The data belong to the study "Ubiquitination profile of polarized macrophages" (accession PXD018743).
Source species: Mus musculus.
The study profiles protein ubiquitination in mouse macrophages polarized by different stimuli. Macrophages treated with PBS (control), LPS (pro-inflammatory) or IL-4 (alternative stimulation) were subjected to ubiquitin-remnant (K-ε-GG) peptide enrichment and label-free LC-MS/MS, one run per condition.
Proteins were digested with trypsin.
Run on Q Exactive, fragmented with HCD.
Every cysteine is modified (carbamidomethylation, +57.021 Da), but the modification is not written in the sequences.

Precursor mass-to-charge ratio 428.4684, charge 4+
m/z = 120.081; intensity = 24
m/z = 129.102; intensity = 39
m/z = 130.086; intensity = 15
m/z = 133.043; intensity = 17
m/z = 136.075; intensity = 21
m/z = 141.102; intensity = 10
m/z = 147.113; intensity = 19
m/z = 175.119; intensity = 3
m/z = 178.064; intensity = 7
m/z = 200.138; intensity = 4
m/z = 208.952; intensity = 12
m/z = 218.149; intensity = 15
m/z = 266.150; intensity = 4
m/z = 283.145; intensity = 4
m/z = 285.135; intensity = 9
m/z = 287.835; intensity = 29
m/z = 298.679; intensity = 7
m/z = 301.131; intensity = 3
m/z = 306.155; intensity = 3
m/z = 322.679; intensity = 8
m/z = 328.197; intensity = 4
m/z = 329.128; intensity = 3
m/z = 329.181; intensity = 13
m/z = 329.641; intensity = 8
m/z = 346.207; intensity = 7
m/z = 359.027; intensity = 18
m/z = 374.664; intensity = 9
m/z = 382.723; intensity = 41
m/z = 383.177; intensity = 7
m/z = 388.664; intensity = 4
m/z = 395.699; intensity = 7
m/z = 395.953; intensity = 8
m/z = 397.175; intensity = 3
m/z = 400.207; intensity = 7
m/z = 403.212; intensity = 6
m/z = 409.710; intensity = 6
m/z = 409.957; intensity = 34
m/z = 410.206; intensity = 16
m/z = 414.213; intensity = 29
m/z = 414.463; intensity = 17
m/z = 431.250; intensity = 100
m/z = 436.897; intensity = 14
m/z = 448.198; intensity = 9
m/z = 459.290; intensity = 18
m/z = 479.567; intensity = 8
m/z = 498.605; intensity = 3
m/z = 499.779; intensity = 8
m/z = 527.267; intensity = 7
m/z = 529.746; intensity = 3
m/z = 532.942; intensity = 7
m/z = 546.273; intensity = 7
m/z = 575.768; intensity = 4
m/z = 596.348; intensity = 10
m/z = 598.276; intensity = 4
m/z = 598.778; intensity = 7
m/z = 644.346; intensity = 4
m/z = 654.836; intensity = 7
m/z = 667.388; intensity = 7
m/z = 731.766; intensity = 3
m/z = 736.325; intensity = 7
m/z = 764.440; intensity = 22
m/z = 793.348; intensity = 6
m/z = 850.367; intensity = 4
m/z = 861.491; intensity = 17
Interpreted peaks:
- 120.08: imm. F
- 129.10: y1-H2O
- 130.09: y1-NH3
- 133.04: a1
- 136.08: imm. Y
- 147.11: y1
- 200.14: y2-H2O
- 218.15: y2
- 266.15: internal-PPA
- 285.14: internal-FH
- 287.84: y8^3+
- 298.68: y5^2+
- 306.16: internal-PAH
- 328.20: y3-H2O
- 329.18: y3-NH3
- 346.21: y3
- 382.72: y7^2+
- 431.25: y8^2+
- 436.90: y11^3+
- 448.20: internal-YFH
- 459.29: y4
- 499.78: y9^2+
- 596.35: y5
- 644.35: internal-PPAHLQ
- 667.39: y6
- 764.44: y7
- 850.37: b5
- 861.49: y8
Peptide: CK[GG]YFHPPAHLQAK
Assignment confidence: 99%
Modifications: a diglycine remnant of ubiquitin on K2 | Formula: C78H115N23O19S | Monoisotopic mass: 1709.8460 Da